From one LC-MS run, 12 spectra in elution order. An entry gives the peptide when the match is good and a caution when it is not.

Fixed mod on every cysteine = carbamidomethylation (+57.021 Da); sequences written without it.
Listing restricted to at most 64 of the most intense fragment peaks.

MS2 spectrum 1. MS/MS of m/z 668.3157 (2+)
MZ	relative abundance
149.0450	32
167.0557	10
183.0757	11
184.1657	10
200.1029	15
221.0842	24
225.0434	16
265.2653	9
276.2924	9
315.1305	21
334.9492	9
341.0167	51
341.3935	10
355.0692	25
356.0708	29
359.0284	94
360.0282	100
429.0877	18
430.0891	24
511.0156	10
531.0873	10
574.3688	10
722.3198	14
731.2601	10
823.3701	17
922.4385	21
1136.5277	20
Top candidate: AQDVVTEDTTEK, probability 0.90
Peaks accounted for: {"y6": 722.32, "y7": 823.37, "y8": 922.44, "y10": 1136.53, "b2": 200.10, "b3": 315.13, "b2-NH3": 183.08}

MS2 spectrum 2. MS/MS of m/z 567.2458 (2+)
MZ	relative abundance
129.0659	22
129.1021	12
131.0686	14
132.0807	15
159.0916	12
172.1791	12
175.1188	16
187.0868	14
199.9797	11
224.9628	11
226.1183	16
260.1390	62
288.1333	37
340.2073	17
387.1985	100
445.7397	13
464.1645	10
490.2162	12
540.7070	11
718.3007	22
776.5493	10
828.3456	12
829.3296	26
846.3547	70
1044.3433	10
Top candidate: TWQESDPDR, probability 0.99
Peaks accounted for: {"y1": 175.12, "y3": 387.20, "y6": 718.30, "y7": 846.35, "b2": 288.13, "y7-H2O": 828.35, "y7-NH3": 829.33, "a2": 260.14, "immonium W": 159.09}

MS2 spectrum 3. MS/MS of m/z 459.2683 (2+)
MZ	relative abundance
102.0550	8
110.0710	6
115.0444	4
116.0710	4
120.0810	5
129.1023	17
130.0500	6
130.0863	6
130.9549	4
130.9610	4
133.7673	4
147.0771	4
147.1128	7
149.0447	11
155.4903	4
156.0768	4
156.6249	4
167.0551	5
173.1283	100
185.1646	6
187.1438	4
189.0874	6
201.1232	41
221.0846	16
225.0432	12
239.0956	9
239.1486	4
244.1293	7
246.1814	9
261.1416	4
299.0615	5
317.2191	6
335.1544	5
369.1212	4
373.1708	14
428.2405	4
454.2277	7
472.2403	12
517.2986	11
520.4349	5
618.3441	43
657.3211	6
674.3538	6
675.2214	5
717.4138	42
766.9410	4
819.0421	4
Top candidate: SLVTAEAVK, probability 0.99
Peaks accounted for: {"y1": 147.11, "y2": 246.18, "y3": 317.22, "y5": 517.30, "y6": 618.34, "y7": 717.41, "b2": 201.12, "y1-H2O": 129.10, "y1-NH3": 130.09, "a2": 173.13, "internal TAEA": 373.17, "immonium E": 102.06}

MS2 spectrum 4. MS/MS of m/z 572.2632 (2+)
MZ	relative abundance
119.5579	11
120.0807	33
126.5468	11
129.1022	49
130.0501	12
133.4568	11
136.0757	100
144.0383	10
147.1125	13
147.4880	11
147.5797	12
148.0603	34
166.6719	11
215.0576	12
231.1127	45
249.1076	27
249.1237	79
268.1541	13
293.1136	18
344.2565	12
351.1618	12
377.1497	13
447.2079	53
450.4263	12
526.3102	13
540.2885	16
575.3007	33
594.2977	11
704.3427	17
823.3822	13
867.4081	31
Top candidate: EFYEKPTTE, probability 0.99
Peaks accounted for: {"y1": 148.06, "y2": 249.11, "y4": 447.21, "y5": 575.30, "y6": 704.34, "y7": 867.41, "y1-H2O": 130.05, "a2": 249.12, "internal YE": 293.11, "immonium F": 120.08, "immonium Y": 136.08}

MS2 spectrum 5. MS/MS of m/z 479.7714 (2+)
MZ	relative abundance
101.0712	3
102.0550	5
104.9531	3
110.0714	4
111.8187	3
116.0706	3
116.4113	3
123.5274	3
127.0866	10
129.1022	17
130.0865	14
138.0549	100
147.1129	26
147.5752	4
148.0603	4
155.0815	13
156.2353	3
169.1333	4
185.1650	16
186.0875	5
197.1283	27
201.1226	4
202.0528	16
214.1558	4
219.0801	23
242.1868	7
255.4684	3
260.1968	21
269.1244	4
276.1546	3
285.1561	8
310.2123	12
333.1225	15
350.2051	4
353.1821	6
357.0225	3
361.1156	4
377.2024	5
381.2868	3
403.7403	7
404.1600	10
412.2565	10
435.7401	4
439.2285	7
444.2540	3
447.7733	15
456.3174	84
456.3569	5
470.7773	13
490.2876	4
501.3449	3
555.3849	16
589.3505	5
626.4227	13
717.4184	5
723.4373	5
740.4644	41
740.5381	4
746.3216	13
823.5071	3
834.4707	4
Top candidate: AM(+15.99)NAVPVLK, probability 0.99
Peaks accounted for: {"y1": 147.11, "y2": 260.20, "y4": 456.32, "y5": 555.38, "y6": 626.42, "y7": 740.46, "y8++": 444.25, "b2": 219.08, "b3": 333.12, "b4": 404.16, "y1-H2O": 129.10, "y1-NH3": 130.09, "y2-H2O": 242.19, "y7-NH3": 723.44, "y8-CH4SO": 823.51, "y8-CH4SO++": 412.26, "y8-NH3++": 435.74, "b2-CH4SO": 155.08, "b3-CH4SO": 269.12, "b5-CH4SO": 439.23, "precursor-CH4SO++": 447.77, "internal VP-CO": 169.13, "internal NA": 186.09, "internal VP": 197.13, "internal NAV": 285.16, "internal PVL": 310.21}

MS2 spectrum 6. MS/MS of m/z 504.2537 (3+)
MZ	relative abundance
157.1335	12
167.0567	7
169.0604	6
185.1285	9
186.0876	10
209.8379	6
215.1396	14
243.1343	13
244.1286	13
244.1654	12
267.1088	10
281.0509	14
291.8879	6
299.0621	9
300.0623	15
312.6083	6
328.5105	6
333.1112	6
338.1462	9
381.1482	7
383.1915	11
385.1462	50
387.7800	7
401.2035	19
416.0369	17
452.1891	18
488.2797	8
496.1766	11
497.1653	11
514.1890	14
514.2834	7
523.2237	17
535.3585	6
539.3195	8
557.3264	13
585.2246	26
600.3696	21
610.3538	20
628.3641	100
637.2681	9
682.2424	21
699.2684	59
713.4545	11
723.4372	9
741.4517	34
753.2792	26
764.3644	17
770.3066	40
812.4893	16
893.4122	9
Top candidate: KVLESAIANAEHND, probability 0.99
Peaks accounted for: {"y3": 385.15, "y4": 514.19, "y5": 585.22, "y6": 699.27, "y7": 770.31, "b5": 557.33, "b6": 628.36, "b7": 741.45, "b8": 812.49, "y4-H2O": 496.18, "y4-NH3": 497.17, "y6-NH3": 682.24, "y7-NH3": 753.28, "b5-H2O": 539.32, "b6-H2O": 610.35, "b7-H2O": 723.44, "a6": 600.37, "a7": 713.45, "internal AI-CO": 157.13, "internal AI": 185.13, "internal AN": 186.09, "internal LE-CO": 215.14, "internal LE": 243.13, "internal EH": 267.11, "internal AEH": 338.15, "internal EHN": 381.15, "internal LESA": 401.20, "internal NAEH": 452.19}

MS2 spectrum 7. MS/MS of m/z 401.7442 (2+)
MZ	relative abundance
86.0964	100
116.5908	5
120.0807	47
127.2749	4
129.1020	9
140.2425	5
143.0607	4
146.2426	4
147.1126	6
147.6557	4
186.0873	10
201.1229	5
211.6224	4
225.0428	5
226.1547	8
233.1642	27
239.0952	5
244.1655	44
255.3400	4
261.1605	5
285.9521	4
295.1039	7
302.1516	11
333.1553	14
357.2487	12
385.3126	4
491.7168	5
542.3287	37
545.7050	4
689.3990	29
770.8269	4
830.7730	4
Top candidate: LFGQLPK, probability 0.98
Peaks accounted for: {"y1": 147.11, "y2": 244.17, "y3": 357.25, "y5": 542.33, "y6": 689.40, "b2": 261.16, "y1-H2O": 129.10, "y2-H2O": 226.15, "a2": 233.16, "internal GQ": 186.09, "internal FGQ": 333.16, "immonium L/I": 86.10, "immonium F": 120.08}

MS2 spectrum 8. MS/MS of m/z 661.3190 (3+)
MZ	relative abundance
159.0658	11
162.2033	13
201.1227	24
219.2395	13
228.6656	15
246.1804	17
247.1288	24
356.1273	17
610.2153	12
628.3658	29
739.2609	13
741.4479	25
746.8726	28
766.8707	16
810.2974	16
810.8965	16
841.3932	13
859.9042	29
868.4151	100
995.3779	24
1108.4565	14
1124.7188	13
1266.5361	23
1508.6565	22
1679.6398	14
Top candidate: KVLESAIANAEHNDGADID, probability 0.90
Peaks accounted for: {"y2": 247.13, "b6": 628.37, "b7": 741.45, "b14++": 746.87, "b16++": 810.90, "b17++": 868.42, "b15-NH3++": 766.87, "b17-NH3++": 859.90}

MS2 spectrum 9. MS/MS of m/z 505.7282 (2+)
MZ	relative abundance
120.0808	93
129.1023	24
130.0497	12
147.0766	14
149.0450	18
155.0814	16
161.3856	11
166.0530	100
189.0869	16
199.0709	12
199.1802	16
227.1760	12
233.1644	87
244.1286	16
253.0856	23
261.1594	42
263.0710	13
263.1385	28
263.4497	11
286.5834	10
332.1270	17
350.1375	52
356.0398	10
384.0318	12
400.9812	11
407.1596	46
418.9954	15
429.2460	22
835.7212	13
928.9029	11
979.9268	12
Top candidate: IFVDEGPSM(+15.99), probability 0.99
Peaks accounted for: {"y1": 166.05, "y2": 253.09, "y3": 350.14, "y4": 407.16, "b2": 261.16, "y2-CH4SO": 189.09, "y3-H2O": 332.13, "a2": 233.16, "internal GP": 155.08, "immonium F": 120.08}

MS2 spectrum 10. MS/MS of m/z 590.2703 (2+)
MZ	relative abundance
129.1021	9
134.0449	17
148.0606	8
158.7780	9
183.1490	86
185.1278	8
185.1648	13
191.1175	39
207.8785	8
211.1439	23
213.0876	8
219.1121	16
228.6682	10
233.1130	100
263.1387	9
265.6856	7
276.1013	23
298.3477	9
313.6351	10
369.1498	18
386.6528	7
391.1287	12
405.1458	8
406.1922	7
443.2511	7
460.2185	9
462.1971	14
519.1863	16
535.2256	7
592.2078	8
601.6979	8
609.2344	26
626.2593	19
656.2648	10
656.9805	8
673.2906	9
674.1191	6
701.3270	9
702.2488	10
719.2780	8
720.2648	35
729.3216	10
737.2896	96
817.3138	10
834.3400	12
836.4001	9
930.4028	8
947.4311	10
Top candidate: AFNEM(+15.99)QPIVD, probability 0.99
Peaks accounted for: {"y1": 134.04, "y2": 233.11, "y4": 443.25, "b2": 219.11, "b4": 462.20, "b5": 609.23, "b6": 737.29, "b7": 834.34, "b8": 947.43, "y6-NH3": 701.33, "b5-NH3": 592.21, "b6-CH4SO": 673.29, "b6-H2O": 719.28, "b6-NH3": 720.26, "b7-NH3": 817.31, "b8-NH3": 930.40, "a2": 191.12, "internal PI-CO": 183.15, "internal PI": 211.14, "internal M(+15.99)Q": 276.10, "internal NEM(+15.99)": 391.13, "internal EM(+15.99)Q": 405.15, "internal NEM(+15.99)Q": 519.19}

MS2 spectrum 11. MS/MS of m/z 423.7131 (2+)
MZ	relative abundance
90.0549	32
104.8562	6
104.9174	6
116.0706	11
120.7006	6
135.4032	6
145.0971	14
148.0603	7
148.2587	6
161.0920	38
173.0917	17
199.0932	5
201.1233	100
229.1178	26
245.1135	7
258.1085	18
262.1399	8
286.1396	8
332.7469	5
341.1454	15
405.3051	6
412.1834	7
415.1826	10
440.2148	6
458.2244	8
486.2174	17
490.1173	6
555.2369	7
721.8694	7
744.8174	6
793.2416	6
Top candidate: DIADAVTAA, probability 0.99
Peaks accounted for: {"y1": 90.05, "y2": 161.09, "y3": 262.14, "b2": 229.12, "b4": 415.18, "b5": 486.22, "a2": 201.12, "a5": 458.22, "internal TA-CO": 145.10, "internal TA": 173.09, "internal ADA": 258.11, "internal DAV": 286.14}

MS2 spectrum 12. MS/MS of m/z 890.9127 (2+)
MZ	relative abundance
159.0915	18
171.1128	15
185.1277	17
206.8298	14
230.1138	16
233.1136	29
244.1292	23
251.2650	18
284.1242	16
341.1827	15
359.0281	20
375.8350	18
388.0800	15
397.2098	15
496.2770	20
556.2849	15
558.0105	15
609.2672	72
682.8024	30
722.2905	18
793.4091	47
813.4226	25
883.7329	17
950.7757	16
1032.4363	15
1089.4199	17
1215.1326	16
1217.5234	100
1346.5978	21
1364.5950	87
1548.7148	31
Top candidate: KPVNSWTCEDFLAVD, probability 0.80; else something else, probability 0.20
Peaks accounted for: {"y2": 233.11, "b7": 813.42, "b10": 1217.52, "b10++": 609.27, "b11": 1364.60, "b11++": 682.80, "b13": 1548.71, "internal AV": 171.11, "internal LA": 185.13, "immonium W": 159.09}

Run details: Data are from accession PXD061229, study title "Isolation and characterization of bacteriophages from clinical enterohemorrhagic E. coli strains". Eight temperate bacteriophages isolated from clinical enterohemorrhagic E. coli isolates were characterized by genome sequencing, electron microscopy and receptor identification. Proteomics of CsCl-purified phage particles confirmed which predicted phage proteins are present in the virions. Each run is one purified phage. Phages purified on CsCl gradient, dialyzed, acetone precipitated, urea denatured, reduced/alkylated, C18 SPE cleanup, overnight trypsin digestion; nano-LC on C18 EasySpray column, 90 min gradient, DDA on Orbitrap Fusion Lumos. The sample: organism: Escherichia phage; strain: phi419; material: CsCl-purified phage particles; shiga toxin gene: stx2a present. Digestion: trypsin. For these measurements the instrument was Orbitrap Fusion Lumos and fragmentation was done by HCD.